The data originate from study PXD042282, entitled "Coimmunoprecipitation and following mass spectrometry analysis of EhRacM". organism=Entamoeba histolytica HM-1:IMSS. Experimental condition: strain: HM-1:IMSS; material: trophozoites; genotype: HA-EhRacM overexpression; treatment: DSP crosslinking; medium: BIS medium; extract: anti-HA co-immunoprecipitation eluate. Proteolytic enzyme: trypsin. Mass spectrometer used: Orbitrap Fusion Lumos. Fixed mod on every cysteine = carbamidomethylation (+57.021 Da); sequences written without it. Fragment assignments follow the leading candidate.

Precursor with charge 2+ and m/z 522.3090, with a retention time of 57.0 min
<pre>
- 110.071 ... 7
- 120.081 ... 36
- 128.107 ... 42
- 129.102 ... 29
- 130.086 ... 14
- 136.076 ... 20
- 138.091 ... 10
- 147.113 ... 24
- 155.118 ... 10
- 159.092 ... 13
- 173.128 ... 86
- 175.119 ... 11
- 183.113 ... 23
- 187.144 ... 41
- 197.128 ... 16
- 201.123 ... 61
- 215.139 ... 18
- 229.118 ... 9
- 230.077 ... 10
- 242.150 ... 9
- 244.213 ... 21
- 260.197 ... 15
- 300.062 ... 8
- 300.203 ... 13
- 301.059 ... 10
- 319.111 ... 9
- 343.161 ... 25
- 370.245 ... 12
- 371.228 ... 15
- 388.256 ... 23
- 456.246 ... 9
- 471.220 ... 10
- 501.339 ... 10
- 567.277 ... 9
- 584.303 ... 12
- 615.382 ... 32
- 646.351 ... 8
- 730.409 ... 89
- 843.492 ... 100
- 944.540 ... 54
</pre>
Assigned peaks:
mz,ion
843.492,y7
730.409,y6
173.128,a2
201.123,b2
944.540,y8
187.144,internal TL-28
615.382,y5
129.102,y1-18
343.161,internal LDN
147.113,y1
183.113,b2-18
388.256,y3
215.139,internal TL
197.128,internal TL-18
260.197,y2
371.228,y3-17
130.086,y1-17
370.245,y3-18
501.339,y4
230.077,internal DN
471.220,internal DNIQ
456.246,internal LDNI
229.118,internal LD
242.150,internal IQ
Top candidate: VTLDNIQLK
How sure: 99%
Mods: none | Chemical formula: C46H82N12O15 | Calculated mass: 1042.6023 Da | Mass error: +1.1 ppm | Bond coverage: 8 of 8 | Protein: Serine-threonine-isoleucine rich protein (EHI_098510, C4LXD1) | Species: Entamoeba histolytica | Order taken from the database: none